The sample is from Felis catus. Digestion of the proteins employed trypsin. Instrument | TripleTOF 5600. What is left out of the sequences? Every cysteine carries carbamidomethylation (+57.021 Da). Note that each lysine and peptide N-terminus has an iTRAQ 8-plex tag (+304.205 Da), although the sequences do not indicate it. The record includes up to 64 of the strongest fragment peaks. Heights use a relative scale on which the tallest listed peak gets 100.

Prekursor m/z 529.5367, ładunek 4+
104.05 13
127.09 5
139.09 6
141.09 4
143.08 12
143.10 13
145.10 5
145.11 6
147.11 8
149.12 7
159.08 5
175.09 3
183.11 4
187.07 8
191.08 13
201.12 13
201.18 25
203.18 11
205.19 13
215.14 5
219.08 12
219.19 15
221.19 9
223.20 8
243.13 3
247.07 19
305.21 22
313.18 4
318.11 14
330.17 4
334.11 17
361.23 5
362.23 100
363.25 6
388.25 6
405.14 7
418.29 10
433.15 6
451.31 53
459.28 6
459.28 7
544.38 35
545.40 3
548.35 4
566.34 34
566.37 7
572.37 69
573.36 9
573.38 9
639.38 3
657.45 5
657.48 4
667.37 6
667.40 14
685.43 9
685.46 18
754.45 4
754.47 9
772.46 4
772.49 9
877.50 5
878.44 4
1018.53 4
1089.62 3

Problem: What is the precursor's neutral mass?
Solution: It comes to 2114.118 Da, via (m/z − 1.00728) × 4.

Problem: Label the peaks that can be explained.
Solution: 451.31 y1 | 566.34 y2 | 667.40 y3 | 362.23 b1 | 459.28 b2 | 572.37 b3 | 772.49 b5 | 877.50 y5-H2O | 754.47 b5-H2O | 544.38 a3 | 183.11 internal-LS-H2O | 187.07 internal-DA | 191.08 internal-SM-CO | 201.12 internal-LS | 215.14 internal-LT | 219.08 internal-SM | 247.07 internal-MD | 318.11 internal-MDA | 405.14 internal-SMDA | 104.05 Imm-M | 305.21 whole tag

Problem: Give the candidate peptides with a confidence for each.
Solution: GPLLSMDAMDLTDK
P(correct): 0.99

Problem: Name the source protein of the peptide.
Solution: PYD and CARD domain containing (PYCARD, A0ABI7YZT8), residues 42 to 55.

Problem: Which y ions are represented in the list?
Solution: y1, y2 and y3.